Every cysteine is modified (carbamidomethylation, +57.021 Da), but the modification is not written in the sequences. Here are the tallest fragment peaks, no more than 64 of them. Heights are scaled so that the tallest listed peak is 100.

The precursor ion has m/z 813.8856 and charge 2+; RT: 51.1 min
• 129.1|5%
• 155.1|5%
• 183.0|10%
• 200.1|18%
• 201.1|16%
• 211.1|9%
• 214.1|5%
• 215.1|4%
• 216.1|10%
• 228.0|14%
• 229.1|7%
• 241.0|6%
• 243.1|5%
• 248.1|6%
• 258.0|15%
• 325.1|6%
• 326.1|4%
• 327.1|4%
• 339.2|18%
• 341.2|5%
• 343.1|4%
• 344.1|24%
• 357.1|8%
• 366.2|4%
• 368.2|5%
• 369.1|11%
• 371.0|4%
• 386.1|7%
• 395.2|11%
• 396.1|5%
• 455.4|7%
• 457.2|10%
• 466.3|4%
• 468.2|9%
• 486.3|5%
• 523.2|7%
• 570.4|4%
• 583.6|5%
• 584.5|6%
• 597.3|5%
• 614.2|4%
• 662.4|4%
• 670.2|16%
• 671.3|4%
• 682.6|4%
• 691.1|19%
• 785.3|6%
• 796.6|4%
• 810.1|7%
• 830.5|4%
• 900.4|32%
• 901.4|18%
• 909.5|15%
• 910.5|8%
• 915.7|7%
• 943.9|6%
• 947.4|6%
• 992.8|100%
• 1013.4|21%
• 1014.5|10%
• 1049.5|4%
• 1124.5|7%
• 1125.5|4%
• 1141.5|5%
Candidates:
1. EVQEQIN(+0.98)DFGAFTK (prob. 0.99)
Modified residues: deamidation on N7 | Elemental formula: C72H107N17O26 | Theoretical neutral mass: 1625.7573 Da | Precursor error: -0.4 ppm | Intensity explained: 35% | Cleavages seen: 11 of 13 | Protein match: Nucleolar protein 56 (NOP56, Q12460) | Position in protein: 33-46 | Protein's organism: Saccharomyces cerevisiae | Residues the ladder does not order: E1-V2, T13-K14
Fragment matches:
• 129.1|5% "y1-H2O"
• 155.1|5% "unassigned"
• 183.0|10% "unassigned"
• 200.1|18% "unassigned"
• 201.1|16% "unassigned"
• 211.1|9% "b2-H2O"
• 214.1|5% "unassigned"
• 215.1|4% "unassigned"
• 216.1|10% "unassigned"
• 228.0|14% "unassigned"
• 229.1|7% "b2"
• 241.0|6% "unassigned"
• 243.1|5% "unassigned"
• 248.1|6% "y2"
• 258.0|15% "unassigned"
• 325.1|6% "unassigned"
• 326.1|4% "unassigned"
• 327.1|4% "unassigned"
• 339.2|18% "b3-H2O"
• 341.2|5% "unassigned"
• 343.1|4% "unassigned"
• 344.1|24% "unassigned"
• 357.1|8% "b3"
• 366.2|4% "unassigned"
• 368.2|5% "unassigned"
• 369.1|11% "unassigned"
• 371.0|4% "unassigned"
• 386.1|7% "unassigned"
• 395.2|11% "y3"
• 396.1|5% "unassigned"
• 455.4|7% "unassigned"
• 457.2|10% "unassigned"
• 466.3|4% "y4"
• 468.2|9% "b4-H2O"
• 486.3|5% "b4"
• 523.2|7% "y5"
• 570.4|4% "unassigned"
• 583.6|5% "unassigned"
• 584.5|6% "unassigned"
• 597.3|5% "b5-NH3"
• 614.2|4% "b5"
• 662.4|4% "unassigned"
• 670.2|16% "y6"
• 671.3|4% "y6 M+1"
• 682.6|4% "unassigned"
• 691.1|19% "unassigned"
• 785.3|6% "y7"
• 796.6|4% "unassigned"
• 810.1|7% "unassigned"
• 830.5|4% "unassigned"
• 900.4|32% "y8"
• 901.4|18% "y8 M+1"
• 909.5|15% "unassigned"
• 910.5|8% "unassigned"
• 915.7|7% "unassigned"
• 943.9|6% "unassigned"
• 947.4|6% "unassigned"
• 992.8|100% "unassigned"
• 1013.4|21% "y9"
• 1014.5|10% "y9 M+1"
• 1049.5|4% "unassigned"
• 1124.5|7% "y10-NH3"
• 1125.5|4% "y10-NH3 M+1"
• 1141.5|5% "y10"

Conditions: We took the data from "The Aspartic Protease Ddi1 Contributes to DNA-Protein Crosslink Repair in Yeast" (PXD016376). This sample is of Saccharomyces cerevisiae origin. Recorded for this sample: material: chromatin fraction. Cleaved with trypsin. Acquisition details: instrument Orbitrap Fusion, fragmentation HCD. The fragment scans are low resolution (about ±0.5 m/z).